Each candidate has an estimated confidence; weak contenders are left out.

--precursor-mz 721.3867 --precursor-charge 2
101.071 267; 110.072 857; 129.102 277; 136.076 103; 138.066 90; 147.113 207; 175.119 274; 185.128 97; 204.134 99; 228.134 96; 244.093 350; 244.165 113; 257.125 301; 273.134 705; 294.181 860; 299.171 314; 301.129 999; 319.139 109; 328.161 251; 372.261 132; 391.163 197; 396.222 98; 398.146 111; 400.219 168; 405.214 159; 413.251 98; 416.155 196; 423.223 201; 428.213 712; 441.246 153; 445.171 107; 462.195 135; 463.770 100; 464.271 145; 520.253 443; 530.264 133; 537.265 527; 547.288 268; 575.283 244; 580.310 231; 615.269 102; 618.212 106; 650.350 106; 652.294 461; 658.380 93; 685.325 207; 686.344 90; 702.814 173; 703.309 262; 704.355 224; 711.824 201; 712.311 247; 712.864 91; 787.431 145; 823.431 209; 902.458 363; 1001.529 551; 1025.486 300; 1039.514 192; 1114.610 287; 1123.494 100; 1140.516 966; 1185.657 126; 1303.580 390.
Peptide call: AGQALVDEANTPKK
Estimated probability: 0.99
Mods: none | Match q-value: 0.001
Fragment annotation: a2 at 101.071, y1-H2O at 129.102, y1 at 147.113, b3 at 257.125, b4 at 328.161, y3 at 372.261, a5 at 413.251, b5 at 441.246, y7 at 787.431, y8 at 902.458, y9 at 1001.529, y10 at 1114.610, y11 at 1185.657

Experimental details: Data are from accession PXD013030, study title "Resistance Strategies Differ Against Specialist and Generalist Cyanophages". Sample details: organism: Synechococcus; treatment: cyanophage infection. Peptides were generated by digestion with trypsin. Instrument: Q Exactive (fragmentation by HCD).